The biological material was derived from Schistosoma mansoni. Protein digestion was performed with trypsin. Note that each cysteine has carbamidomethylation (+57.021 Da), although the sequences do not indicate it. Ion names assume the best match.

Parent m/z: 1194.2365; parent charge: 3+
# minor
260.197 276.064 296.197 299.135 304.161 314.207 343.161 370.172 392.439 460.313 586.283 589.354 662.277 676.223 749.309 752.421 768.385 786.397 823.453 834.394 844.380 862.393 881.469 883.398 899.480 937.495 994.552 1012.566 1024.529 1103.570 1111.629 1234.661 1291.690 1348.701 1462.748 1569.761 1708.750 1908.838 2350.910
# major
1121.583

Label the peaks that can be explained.
260.20 -> y2; 460.31 -> y4; 589.35 -> y5; 752.42 -> y6; 823.45 -> y7; 937.50 -> y8; 1024.53 -> y9; 1121.58 -> y10; 1234.66 -> y11; 1291.69 -> y12; 1348.70 -> y13; 1462.75 -> y14; 314.21 -> b3; 899.48 -> b8; 1012.57 -> b9; 1111.63 -> b10; 1103.57 -> y10-H2O; 296.20 -> b3-H2O; 881.47 -> b8-H2O; 994.55 -> b9-H2O; 276.06 -> internal-DC; 299.14 -> internal-PSN; 370.17 -> internal-PSNA; 662.28 -> internal-PSNAYE

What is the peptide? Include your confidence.
LLSLSEQQLVDCDGLDDGCNGGLPSNAYESIIK (confidence 0.99)